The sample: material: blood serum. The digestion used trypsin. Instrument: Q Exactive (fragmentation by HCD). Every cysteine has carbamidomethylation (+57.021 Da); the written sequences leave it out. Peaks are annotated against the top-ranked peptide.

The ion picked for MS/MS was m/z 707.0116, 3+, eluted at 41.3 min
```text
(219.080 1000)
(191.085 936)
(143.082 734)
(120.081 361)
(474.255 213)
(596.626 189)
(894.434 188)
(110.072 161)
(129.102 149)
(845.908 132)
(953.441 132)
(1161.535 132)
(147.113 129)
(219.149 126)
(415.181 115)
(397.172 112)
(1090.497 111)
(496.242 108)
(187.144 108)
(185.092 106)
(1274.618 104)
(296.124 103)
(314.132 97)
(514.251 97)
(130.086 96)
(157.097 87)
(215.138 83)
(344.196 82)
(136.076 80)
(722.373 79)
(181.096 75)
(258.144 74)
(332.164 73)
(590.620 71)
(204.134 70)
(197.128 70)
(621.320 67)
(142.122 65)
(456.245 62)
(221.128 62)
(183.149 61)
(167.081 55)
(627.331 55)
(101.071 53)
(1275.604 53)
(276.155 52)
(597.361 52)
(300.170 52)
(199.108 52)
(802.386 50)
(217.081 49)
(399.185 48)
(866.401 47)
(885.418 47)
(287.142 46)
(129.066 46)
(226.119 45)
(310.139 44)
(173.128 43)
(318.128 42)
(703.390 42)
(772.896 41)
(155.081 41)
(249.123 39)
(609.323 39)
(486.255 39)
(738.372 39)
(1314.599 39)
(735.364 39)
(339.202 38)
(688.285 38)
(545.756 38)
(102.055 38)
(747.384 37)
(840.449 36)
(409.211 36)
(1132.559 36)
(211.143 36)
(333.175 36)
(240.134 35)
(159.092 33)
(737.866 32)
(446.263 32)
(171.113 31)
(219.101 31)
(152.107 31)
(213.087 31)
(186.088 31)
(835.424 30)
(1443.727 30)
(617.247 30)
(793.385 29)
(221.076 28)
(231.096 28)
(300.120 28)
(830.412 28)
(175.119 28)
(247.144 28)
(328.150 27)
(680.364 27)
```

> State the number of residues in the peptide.
A total of 19 residues.

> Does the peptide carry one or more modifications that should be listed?
No reportable modification.

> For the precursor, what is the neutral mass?
Using (m/z − 1.00728) × 3, the mass is 2118.013 Da.

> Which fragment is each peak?
y1 = 147.11, y2 = 276.16, y4 = 474.26, y5 = 621.32, y6 = 735.36, y7 = 866.40, y8 = 953.44, y9 = 1090.50, y9++ = 545.76, y10 = 1161.54, y11 = 1274.62, y13++ = 737.87, y14++ = 802.39, y15++ = 845.91, y16++ = 894.43, y16+++ = 596.63, b2 = 219.08, b3 = 332.16, y1-H2O = 129.10, y1-NH3 = 130.09, y2-H2O = 258.14, y4-H2O = 456.25, y14-H2O++ = 793.39, a2 = 191.09, int(PS-CO) = 157.10, int(PS-H2O) = 167.08, int(PT-CO) = 171.11, int(PT-H2O) = 181.10, int(LP-CO) = 183.15, int(PS) = 185.09, int(PT) = 199.11, int(LP) = 211.14, int(ET-H2O) = 213.09, int(SE) = 217.08, int(ET) = 231.10, int(PSE-H2O) = 296.12, int(SET-H2O) = 300.12, int(PTE-H2O) = 310.14, int(PSE) = 314.13, int(SET) = 318.13, int(PTE) = 328.15, int(PSET) = 415.18, int(PSETV) = 514.25, int(PSETVI) = 627.33, E immonium = 102.06, H immonium = 110.07, F immonium = 120.08, y13++ iso1 = 738.37

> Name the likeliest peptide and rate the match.
SMLPSETVIAHSMNFPTEK
Confidence: secure, 99%
Competing matches: nothing close